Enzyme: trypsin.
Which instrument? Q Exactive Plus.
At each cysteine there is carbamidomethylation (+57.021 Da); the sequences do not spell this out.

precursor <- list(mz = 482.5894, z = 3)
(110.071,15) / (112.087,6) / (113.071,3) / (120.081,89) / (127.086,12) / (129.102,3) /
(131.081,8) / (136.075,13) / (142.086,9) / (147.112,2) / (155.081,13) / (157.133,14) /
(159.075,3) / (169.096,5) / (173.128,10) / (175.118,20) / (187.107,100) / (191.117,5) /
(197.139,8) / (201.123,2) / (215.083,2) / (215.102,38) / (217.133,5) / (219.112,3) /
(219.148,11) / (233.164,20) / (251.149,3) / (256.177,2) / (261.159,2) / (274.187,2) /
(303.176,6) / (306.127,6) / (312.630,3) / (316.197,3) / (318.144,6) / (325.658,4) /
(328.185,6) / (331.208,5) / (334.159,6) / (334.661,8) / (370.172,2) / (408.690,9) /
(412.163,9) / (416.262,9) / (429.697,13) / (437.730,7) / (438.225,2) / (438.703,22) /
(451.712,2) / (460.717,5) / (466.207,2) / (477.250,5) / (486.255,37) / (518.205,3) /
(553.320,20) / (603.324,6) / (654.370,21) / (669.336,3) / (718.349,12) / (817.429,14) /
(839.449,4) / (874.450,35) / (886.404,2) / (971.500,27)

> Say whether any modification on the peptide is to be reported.
None.

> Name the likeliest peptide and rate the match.
#1 DVLFPGYTHLQR	very strong, 99%

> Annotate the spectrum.
y1 at 175.12, y2 at 303.18, y3 at 416.26, y4 at 553.32, y5 at 654.37, y6 at 817.43, y7 at 874.45, y7^2 at 437.73, y8 at 971.50, y8^2 at 486.26, b2 at 215.10, b3 at 328.19, y8-18^2 at 477.25, a2 at 187.11, int(PG-28) at 127.09, int(PG) at 155.08, int(LF-28) at 233.16, int(HL) at 251.15, int(LF) at 261.16, int(PGY) at 318.14, int(PGYTHL) at 669.34, H immonium at 110.07, R-17 immonium at 112.09, F immonium at 120.08, Y immonium at 136.08

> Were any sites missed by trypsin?
No missed sites.